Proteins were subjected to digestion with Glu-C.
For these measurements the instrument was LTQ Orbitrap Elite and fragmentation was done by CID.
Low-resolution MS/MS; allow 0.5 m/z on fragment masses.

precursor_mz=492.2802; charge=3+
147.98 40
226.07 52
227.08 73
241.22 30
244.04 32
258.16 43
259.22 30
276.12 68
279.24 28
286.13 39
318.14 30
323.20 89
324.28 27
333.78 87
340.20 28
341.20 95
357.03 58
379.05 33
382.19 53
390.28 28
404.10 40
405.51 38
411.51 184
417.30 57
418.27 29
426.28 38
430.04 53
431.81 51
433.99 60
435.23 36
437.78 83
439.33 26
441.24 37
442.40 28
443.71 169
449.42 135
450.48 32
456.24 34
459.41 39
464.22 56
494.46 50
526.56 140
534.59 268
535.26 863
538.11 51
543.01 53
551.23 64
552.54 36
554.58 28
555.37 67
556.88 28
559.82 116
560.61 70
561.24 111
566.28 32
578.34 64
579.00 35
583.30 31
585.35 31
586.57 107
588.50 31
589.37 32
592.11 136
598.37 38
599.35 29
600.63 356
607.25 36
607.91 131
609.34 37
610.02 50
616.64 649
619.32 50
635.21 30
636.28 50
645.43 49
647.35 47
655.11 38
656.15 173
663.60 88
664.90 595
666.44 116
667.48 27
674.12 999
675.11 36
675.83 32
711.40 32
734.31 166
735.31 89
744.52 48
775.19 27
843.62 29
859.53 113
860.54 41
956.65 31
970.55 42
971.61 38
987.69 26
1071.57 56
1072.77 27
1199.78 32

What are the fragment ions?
{"147.98": "y1 +E", "276.12": "y2 +K", "559.82": "y9 2+", "616.64": "y10 2+ +L", "411.51": "y10 3+", "674.12": "y11 2+ +D", "244.04": "b2 +KD", "987.69": "b8", "1199.78": "b10 +PD", "600.63": "b10 2+", "258.16": "y2-H2O"}

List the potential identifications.
KDLFIRITPDKE
Est. probability: 0.99

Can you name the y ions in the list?
y1, y2, y9, y10 and y11.

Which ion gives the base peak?
mz=674.12; ion=y11 2+; description=the last 11 residues (DLFIRITPDKE), charge 2+

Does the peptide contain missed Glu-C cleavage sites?
It has none.